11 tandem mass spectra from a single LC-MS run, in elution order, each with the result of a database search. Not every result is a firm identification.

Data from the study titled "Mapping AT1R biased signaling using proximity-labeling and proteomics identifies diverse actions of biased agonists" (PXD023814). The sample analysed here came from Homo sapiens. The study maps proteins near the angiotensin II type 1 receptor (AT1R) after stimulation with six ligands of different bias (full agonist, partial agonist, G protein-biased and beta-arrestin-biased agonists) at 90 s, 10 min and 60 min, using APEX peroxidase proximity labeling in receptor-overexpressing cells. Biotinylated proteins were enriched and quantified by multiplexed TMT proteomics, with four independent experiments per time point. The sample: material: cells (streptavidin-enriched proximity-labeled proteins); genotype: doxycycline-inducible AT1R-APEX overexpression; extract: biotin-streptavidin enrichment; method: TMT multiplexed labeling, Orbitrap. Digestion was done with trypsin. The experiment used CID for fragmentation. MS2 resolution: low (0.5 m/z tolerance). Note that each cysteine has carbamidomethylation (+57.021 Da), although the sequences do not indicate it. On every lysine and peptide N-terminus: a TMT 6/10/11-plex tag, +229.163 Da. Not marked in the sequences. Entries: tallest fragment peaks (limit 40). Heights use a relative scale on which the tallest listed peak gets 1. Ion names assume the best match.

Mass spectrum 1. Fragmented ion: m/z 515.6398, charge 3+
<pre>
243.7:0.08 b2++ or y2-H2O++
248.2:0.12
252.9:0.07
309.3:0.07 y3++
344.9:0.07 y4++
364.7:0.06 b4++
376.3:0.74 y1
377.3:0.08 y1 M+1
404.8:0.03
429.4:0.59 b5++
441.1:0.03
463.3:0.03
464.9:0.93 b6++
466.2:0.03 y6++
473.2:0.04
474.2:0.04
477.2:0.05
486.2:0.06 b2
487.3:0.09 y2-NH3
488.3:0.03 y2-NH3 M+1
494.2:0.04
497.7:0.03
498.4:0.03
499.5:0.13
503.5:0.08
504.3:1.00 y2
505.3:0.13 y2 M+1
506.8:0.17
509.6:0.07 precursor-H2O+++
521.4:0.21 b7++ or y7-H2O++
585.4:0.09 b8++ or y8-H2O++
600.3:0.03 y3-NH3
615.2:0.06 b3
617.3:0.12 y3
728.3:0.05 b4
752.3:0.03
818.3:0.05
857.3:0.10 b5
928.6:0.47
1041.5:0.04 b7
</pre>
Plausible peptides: {"QQELEALQK": "high"}
Modified residues: only the fixed ones
Chemical formula: C62[13C]8H119N15[15N]2O21
Explained intensity: 77%
Bonds covered: 7 of 8
From protein: Unconventional myosin-X (MYO10, Q9HD67)
Location: 859-867
Precursor neutral mass: 1543.898 Da

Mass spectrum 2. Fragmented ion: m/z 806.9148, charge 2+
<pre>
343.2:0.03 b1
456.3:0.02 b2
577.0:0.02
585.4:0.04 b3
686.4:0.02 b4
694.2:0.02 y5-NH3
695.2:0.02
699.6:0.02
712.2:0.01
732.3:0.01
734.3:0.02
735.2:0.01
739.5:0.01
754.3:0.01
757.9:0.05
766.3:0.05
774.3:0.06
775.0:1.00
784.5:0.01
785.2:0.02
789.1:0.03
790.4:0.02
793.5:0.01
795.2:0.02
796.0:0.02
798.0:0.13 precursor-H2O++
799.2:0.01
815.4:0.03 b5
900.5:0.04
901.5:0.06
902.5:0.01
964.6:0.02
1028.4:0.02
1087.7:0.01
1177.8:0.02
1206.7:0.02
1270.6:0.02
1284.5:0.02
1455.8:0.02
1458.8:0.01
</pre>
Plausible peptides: {"LLETESFQM[Oxidation]NR": "fairly high"}
Modified residues: oxidation on M9
Chemical formula: C66[13C]4H114N17[15N]O23S
Explained intensity: 15%
Bonds covered: 5 of 10
From protein: Acetyl-CoA carboxylase 1 (ACACA, Q13085)
Location: 597-607
Precursor neutral mass: 1611.815 Da

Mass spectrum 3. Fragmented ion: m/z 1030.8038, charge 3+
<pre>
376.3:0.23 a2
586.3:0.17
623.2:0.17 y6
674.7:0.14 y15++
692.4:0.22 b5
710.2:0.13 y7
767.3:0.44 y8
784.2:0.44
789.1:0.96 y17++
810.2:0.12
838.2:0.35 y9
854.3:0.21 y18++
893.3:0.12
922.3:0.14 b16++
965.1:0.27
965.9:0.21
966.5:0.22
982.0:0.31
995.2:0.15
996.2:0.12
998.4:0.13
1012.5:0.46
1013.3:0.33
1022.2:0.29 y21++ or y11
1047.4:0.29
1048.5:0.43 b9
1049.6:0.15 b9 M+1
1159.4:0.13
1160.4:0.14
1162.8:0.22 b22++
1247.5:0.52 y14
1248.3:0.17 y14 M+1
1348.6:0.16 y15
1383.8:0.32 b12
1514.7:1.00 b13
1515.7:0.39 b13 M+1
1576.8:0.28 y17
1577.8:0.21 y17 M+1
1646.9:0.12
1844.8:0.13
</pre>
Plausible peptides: {"SSSSNLGADDGYMPMTPGAALAGSGSGSCR": "fairly high"}
Modified residues: only the fixed ones
Chemical formula: C121[13C]4H201N36[15N]O48S3
Explained intensity: 65%
Bonds covered: 10 of 29
From protein: Insulin receptor substrate 2 (IRS2, Q9Y4H2)
Location: 642-671
Precursor neutral mass: 3089.390 Da

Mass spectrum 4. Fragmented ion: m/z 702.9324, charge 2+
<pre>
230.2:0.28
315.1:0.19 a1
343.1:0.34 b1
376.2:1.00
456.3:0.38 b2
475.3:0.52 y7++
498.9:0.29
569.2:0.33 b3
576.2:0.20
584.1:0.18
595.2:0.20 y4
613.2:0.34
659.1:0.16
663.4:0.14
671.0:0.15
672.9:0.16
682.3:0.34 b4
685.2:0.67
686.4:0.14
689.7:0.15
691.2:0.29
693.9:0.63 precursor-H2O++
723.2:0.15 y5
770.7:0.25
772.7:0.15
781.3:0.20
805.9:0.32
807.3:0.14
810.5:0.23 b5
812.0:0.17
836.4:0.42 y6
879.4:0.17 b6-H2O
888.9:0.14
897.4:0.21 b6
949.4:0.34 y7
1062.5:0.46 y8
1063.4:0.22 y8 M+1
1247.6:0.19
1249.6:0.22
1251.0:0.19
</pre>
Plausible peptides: {"ILLLQSWFR": "high"}
Modified residues: only the fixed ones
Chemical formula: C66[13C]4H110N15[15N]O14
Explained intensity: 46%
Bonds covered: 6 of 8
From protein: Unconventional myosin-IXb (MYO9B, Q13459)
Location: 960-968
Precursor neutral mass: 1403.850 Da

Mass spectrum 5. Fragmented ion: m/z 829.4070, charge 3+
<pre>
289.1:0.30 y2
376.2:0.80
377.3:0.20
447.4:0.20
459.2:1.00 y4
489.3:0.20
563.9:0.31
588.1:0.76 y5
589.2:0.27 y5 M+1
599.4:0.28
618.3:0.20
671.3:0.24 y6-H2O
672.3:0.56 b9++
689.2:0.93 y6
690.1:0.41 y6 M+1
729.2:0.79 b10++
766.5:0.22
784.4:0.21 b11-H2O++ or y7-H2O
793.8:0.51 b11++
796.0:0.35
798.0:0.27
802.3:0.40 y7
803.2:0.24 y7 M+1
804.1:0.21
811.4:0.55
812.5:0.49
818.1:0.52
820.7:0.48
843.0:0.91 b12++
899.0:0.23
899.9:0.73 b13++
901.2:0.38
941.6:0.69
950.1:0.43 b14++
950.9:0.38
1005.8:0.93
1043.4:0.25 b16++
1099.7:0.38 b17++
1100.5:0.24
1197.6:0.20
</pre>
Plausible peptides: {"QGDENYMEFLEVLTEGLNR": "fairly high"}
Modified residues: only the fixed ones
Chemical formula: C105[13C]4H169N26[15N]O37S
Explained intensity: 53%
Bonds covered: 9 of 18
From protein: Solute carrier family 12 member 7 (SLC12A7, Q9Y666)
Location: 1049-1067
Precursor neutral mass: 2485.199 Da

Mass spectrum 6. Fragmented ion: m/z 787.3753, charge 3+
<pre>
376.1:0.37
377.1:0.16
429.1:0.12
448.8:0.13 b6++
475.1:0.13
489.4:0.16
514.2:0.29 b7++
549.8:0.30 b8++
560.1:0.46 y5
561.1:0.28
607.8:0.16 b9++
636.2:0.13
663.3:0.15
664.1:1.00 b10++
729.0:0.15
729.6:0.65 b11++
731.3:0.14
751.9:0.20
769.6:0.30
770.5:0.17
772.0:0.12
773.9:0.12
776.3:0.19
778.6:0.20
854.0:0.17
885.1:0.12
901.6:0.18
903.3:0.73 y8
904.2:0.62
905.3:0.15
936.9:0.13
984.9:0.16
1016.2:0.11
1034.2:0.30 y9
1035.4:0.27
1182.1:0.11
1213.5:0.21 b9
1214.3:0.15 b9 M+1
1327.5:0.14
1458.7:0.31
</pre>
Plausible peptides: {"YGIGYLMADIMPDMPESDL": "low"}
Precursor neutral mass: 2359.104 Da

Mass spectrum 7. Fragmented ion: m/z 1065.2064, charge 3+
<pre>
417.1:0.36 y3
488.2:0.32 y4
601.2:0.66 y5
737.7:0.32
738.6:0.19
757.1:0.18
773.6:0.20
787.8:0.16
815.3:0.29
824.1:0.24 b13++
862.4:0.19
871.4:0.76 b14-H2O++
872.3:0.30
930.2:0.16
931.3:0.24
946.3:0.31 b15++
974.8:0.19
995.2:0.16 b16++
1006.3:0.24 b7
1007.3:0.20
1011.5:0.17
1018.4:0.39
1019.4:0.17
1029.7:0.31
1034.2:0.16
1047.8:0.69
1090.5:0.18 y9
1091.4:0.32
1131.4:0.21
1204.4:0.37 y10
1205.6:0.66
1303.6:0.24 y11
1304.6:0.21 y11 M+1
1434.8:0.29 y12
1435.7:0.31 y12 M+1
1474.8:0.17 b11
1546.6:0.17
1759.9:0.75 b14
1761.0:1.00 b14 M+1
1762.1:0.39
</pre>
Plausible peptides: {"FDLDGDNPEEIATIMVNNDFILAIER": "fairly high"}
Modified residues: only the fixed ones
Chemical formula: C138[13C]4H222N33[15N]O47S
Explained intensity: 51%
Bonds covered: 10 of 25
From protein: Serine/threonine-protein kinase WNK1 (WNK1, Q9H4A3)
Location: 1149-1174
Precursor neutral mass: 3192.597 Da

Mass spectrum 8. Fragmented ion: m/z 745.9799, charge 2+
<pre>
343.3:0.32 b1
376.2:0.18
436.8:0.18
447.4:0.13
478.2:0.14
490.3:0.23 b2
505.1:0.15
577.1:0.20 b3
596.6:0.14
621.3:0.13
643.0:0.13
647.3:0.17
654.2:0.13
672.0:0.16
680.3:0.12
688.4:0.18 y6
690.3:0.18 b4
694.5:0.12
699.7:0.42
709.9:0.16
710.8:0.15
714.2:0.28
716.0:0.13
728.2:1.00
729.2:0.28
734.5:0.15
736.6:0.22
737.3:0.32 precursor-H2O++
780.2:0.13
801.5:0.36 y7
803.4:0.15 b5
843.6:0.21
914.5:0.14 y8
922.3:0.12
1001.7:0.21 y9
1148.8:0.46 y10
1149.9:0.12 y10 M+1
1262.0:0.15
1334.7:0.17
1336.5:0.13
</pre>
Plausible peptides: {"LFSILSTVLLR": "high"}
Modified residues: only the fixed ones
Chemical formula: C68[13C]4H124N15[15N]O17
Explained intensity: 34%
Bonds covered: 5 of 10
From protein: Dynein axonemal assembly factor 5 (DNAAF5, Q86Y56)
Location: 625-635
Precursor neutral mass: 1489.945 Da

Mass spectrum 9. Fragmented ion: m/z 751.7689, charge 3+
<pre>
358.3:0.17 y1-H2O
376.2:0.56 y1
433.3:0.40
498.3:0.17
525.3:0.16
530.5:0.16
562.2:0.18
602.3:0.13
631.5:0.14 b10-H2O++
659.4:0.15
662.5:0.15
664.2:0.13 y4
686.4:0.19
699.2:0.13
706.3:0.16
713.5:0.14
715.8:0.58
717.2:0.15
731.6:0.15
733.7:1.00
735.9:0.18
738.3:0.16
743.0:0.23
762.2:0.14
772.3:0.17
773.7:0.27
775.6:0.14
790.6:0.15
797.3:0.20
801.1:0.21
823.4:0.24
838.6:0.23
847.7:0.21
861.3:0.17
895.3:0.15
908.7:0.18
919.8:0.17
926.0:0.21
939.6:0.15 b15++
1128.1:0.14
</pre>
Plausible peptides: {"ILEIILALGNYM[Oxidation]NSSK": "low"}
Precursor neutral mass: 2252.285 Da

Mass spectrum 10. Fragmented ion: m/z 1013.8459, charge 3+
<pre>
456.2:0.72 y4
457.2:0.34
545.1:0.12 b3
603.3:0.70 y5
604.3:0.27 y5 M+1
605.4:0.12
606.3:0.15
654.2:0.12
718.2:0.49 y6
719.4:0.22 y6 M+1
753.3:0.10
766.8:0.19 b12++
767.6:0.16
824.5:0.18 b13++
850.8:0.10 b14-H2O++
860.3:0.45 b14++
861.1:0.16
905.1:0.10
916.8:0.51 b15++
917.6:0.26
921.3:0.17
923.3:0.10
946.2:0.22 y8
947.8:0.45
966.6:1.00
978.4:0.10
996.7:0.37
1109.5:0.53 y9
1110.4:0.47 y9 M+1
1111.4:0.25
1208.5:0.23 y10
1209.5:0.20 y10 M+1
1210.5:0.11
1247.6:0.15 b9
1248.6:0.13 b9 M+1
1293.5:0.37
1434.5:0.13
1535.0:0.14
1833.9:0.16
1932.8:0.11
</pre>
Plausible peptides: {"SEVNSDCLLDGLDALVYDLDFPALR": "fairly high"}
Modified residues: only the fixed ones
Chemical formula: C131[13C]4H212N31[15N]O45S
Explained intensity: 54%
Bonds covered: 11 of 24
From protein: Rho-associated protein kinase 1 (ROCK1, Q13464)
Location: 23-47
Precursor neutral mass: 3038.516 Da

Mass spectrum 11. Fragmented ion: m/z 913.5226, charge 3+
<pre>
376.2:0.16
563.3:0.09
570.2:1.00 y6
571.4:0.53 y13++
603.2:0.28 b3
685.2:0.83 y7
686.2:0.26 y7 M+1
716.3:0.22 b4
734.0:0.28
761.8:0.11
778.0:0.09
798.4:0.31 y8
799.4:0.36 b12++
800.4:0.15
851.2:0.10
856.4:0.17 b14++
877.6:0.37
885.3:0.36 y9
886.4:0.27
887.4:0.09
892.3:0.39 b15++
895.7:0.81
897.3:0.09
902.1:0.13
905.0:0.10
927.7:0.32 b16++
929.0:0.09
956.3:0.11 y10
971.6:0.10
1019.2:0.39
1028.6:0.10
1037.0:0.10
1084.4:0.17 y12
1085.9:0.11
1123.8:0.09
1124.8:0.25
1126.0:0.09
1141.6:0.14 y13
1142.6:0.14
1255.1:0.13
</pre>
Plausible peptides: {"M[Oxidation]IILPLVVCSLIGGAASLDPGALGR": "fairly high"}
Modified residues: oxidation on M1
Chemical formula: C119[13C]4H213N30[15N]O34S2
Explained intensity: 55%
Bonds covered: 10 of 24
From protein: Neutral amino acid transporter B(0) (SLC1A5, Q15758)
Location: 102-126
Precursor neutral mass: 2737.546 Da